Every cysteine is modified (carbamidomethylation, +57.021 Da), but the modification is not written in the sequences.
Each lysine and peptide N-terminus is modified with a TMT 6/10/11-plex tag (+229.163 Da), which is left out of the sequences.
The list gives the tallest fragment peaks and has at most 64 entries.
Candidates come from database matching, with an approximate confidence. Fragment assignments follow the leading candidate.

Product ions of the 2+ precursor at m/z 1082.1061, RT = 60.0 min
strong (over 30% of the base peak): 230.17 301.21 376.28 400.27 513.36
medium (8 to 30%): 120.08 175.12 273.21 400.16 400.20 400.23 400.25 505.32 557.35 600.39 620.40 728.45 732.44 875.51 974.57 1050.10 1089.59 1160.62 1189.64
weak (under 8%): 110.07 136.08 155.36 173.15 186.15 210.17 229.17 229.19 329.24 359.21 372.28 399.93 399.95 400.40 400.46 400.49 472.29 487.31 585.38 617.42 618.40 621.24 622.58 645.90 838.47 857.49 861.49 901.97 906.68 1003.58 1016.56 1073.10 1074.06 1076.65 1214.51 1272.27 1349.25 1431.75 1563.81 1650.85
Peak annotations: 376.28 y1, 505.32 y2, 618.40 y3, 732.44 y4, 861.49 y5, 974.57 y6, 1089.59 y7, 1160.62 y8, 1563.81 y11, 1650.85 y12, 301.21 b1, 400.27 b2, 513.36 b3, 600.39 b4, 728.45 b5, 875.51 b6, 1003.58 b7, 1189.64 b9, 1431.75 b11, 487.31 y2-H2O, 857.49 b6-H2O, 273.21 a1, 372.28 a2, 1073.10 precursor-H2O++, 120.08 imm(F), 230.17 intact tag
Best candidate: AVLSQFQADLENLEK - 0.99
Chemical formula: C91[13C]8H161N21[15N]2O30
Calculated mass: 2162.1989 Da
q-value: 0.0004
Neutral mass: 2162.198 Da

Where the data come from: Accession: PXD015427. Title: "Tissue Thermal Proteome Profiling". Sample organism: Rattus norvegicus. Proteins were cut into peptides with trypsin. Instrument = Q Exactive; fragmentation = HCD.